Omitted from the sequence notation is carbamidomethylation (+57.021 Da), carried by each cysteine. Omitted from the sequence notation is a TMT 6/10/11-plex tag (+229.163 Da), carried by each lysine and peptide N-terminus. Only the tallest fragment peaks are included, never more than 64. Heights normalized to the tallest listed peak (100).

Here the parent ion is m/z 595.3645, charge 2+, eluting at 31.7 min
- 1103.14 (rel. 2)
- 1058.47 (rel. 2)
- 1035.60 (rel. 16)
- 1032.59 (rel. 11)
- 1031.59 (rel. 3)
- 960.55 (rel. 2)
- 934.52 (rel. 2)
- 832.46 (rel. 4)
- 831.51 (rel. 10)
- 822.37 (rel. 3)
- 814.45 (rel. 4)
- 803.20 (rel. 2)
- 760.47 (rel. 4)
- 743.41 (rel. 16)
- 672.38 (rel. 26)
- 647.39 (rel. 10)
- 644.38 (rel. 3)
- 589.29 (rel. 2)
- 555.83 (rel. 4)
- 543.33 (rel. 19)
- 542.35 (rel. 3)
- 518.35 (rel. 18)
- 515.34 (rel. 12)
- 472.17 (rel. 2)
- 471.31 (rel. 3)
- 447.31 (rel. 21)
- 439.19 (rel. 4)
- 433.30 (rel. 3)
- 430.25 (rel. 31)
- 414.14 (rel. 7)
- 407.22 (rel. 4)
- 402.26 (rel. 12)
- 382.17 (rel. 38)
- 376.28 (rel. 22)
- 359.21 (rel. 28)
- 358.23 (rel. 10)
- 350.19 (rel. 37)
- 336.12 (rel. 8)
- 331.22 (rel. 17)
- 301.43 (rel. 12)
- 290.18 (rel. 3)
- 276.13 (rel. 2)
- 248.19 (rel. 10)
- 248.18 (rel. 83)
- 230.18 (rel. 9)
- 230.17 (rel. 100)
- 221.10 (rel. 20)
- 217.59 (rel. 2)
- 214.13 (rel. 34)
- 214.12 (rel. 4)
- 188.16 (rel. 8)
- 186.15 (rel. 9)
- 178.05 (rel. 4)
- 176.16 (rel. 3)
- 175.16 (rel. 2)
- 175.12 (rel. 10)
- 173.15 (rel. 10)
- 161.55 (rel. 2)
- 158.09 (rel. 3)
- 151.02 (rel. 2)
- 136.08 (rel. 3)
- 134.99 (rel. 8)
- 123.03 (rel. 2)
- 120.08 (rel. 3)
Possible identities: {"EAIEAAK": "85%", "EALEAAK": "10%"}
These differ only by I and L, which have the same mass.
Mods: only the fixed ones
Precursor mass error: +2.1 ppm
Explained intensity: 46%
Bond coverage: 6 of 6
Measured neutral mass: 1188.714 Da
Annotated peaks, taking the likeliest candidate: {"230.17": "intact tag", "331.22": "a(1)", "359.21": "b(1)", "376.28": "y(1)", "402.26": "a(2)", "430.25": "b(2)", "447.31": "y(2)", "515.34": "a(3)", "518.35": "y(3)", "543.33": "b(3)", "644.38": "a(4)", "647.39": "y(4)", "672.38": "b(4)", "743.41": "b(5)", "760.47": "y(5)", "814.45": "b(6)", "831.51": "y(6)"}

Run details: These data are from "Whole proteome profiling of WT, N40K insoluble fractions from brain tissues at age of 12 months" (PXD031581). The sample derives from Mus musculus. For digestion, trypsin was used. Fragmentation: HCD; instrument: Q Exactive HF.